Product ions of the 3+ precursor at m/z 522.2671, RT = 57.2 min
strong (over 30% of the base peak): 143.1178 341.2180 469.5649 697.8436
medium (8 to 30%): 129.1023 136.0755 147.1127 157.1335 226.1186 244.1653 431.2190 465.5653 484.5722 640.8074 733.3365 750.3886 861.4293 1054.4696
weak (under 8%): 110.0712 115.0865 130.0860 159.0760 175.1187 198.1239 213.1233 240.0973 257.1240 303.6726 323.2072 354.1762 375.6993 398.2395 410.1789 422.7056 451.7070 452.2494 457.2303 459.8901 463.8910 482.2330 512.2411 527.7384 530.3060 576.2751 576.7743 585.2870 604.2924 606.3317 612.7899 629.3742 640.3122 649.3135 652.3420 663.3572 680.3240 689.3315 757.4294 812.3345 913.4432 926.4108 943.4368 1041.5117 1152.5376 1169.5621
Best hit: [Carbamidomethyl]-LPQQQYSGHQPPK (85%); anything else (15%)
Mods: carbamidomethylation on the N-terminus | Molecular formula: C69H105N21O21 | Precursor error: +0.1 ppm | Backbone bonds with an ion: 11 of 12 | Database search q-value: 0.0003 | Neutral mass: 1563.779 Da
Fragment matches: 110.0712 is imm(H), 129.1023 is y(1)-H2O, 130.0860 is y(1)-NH3, 136.0755 is imm(Y), 143.1178 is a(1), 147.1127 is y(1), 198.1239 is int PQ-CO, 226.1186 is int PQ, 244.1653 is y(2), 257.1240 is int QQ, 303.6726 is y(5) 2+, 323.2072 is y(3)-H2O, 341.2180 is y(3), 354.1762 is int PQQ, 375.6993 is y(7) 2+, 410.1789 is int SGHQ, 452.2494 is y(4)-NH3, 457.2303 is y(8) 2+, 465.5653 is y(12) 3+, 482.2330 is int PQQQ, 576.7743 is y(10)-NH3 2+, 585.2870 is y(10) 2+, 606.3317 is y(5), 612.7899 is b(10) 2+, 640.3122 is y(11)-H2O 2+, 640.8074 is y(11)-NH3 2+, 649.3135 is y(11) 2+, 652.3420 is b(5), 663.3572 is y(6), 689.3315 is y(12)-NH3 2+, 697.8436 is y(12) 2+, 750.3886 is y(7), 913.4432 is y(8), 1041.5117 is y(9), 1152.5376 is y(10)-NH3, 1169.5621 is y(10)

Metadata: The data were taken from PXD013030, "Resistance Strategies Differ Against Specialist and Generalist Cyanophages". Sample details: organism: Synechococcus; treatment: uninfected. Proteolysis: trypsin. Fragmentation was carried out by HCD, with Q Exactive as the instrument.